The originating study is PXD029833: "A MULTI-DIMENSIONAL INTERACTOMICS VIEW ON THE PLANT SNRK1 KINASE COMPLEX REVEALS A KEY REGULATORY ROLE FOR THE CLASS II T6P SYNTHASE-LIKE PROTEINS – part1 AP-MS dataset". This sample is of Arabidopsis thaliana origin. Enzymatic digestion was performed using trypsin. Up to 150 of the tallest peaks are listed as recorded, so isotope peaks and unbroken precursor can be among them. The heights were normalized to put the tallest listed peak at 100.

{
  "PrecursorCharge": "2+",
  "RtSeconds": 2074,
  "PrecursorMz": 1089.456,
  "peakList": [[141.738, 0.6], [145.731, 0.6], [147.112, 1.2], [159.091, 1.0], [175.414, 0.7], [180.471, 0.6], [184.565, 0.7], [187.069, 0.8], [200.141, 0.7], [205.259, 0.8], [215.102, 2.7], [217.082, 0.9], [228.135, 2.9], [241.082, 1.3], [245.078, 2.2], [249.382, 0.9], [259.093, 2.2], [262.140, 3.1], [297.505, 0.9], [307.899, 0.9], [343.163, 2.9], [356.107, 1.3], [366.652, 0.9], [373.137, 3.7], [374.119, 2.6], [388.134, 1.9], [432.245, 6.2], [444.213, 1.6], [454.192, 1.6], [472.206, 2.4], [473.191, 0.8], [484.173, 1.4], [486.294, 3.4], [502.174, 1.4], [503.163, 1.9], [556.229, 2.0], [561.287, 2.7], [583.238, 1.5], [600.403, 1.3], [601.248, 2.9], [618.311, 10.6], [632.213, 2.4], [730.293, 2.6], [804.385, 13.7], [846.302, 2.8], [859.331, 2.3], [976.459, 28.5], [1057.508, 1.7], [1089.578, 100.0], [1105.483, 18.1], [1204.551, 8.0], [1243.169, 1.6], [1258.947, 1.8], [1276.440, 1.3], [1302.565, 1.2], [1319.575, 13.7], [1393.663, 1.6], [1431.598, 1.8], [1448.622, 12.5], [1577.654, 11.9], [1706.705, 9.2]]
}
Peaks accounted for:
| m/z | ion |
|---|---|
| 147.11 | y1 |
| 159.09 | immonium W |
| 200.14 | a3 |
| 215.10 | VD internal |
| 217.08 | DE-CO internal |
| 228.14 | b3 |
| 241.08 | EE-H2O internal |
| 245.08 | DE internal |
| 259.09 | EE internal |
| 262.14 | y2 |
| 343.16 | b4 |
| 356.11 | DEE-H2O internal |
| 374.12 | DEE internal |
| 388.13 | EEE internal |
| 432.25 | y4 |
| 444.21 | a5 |
| 454.19 | b5-H2O |
| 472.21 | b5 |
| 473.19 | VDEE internal |
| 503.16 | DEEE internal |
| 561.29 | y5 |
| 583.24 | b6-H2O |
| 601.25 | b6 |
| 618.31 | y6 |
| 730.29 | b7 |
| 804.39 | y7 |
| 859.33 | b8 |
| 1105.48 | y10 |
| 1204.55 | y11 |
| 1302.57 | y12-NH3 |
| 1319.58 | y12 |
| 1431.60 | y13-NH3 |
| 1448.62 | y13 |
| 1577.65 | y14 |
| 1706.71 | y15 |
Ranked matches:
- GAVDEEEEDVEGDWGEGLDK, near certain, 99%
Mods: none
Monoisotopic mass: 2176.8920 Da
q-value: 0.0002
Observed mass: 2176.897 Da
Order taken from the database: G1-V3, E11-D13, G17-L18